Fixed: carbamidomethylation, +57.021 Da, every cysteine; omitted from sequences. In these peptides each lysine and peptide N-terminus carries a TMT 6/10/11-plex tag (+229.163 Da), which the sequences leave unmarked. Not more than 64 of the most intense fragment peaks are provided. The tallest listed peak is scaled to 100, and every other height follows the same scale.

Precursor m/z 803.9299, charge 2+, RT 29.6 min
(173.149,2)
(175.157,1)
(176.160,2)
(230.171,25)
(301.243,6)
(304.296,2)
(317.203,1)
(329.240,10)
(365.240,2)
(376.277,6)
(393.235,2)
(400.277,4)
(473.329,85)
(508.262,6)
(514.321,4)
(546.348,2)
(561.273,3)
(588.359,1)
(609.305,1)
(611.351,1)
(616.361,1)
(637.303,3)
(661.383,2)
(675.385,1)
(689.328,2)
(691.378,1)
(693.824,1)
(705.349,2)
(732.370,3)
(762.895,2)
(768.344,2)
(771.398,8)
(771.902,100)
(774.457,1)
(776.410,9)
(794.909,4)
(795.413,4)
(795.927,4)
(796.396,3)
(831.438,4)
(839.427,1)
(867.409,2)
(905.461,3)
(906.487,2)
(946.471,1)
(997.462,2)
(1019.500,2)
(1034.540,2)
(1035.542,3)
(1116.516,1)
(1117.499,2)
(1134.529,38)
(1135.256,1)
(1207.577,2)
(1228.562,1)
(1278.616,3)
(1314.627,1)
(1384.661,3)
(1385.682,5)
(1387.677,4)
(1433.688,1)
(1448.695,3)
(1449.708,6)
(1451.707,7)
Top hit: VANFDENDPK (high, 99%)
Modifications: only the fixed ones
Precursor error: +3.0 ppm
Intensity explained: 51%
Cleavages seen: 9 of 9
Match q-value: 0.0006
Taxon: Rattus norvegicus
Measured neutral mass: 1605.845 Da
Peaks accounted for: 376.28 y1 | 473.33 y2 | 588.36 y3 | 831.44 y5 | 946.47 y6 | 1207.58 y8 | 1278.62 y9 | 329.24 b1 | 400.28 b2 | 514.32 b3 | 661.38 b4 | 776.41 b5 | 905.46 b6 | 1019.50 b7 | 1134.53 b8 | 1116.52 b8-H2O | 1117.50 b8-NH3 | 301.24 a1 | 795.41 precursor-NH3 2+ | 230.17 cleaved tag

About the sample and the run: This one is from Rattus norvegicus. Experimental condition: material: adenohypophysis; multiplexed conditions: negative control and GnRH (gonadorelin) treated. The digestion used trypsin. Acquired on Q Exactive HF with HCD.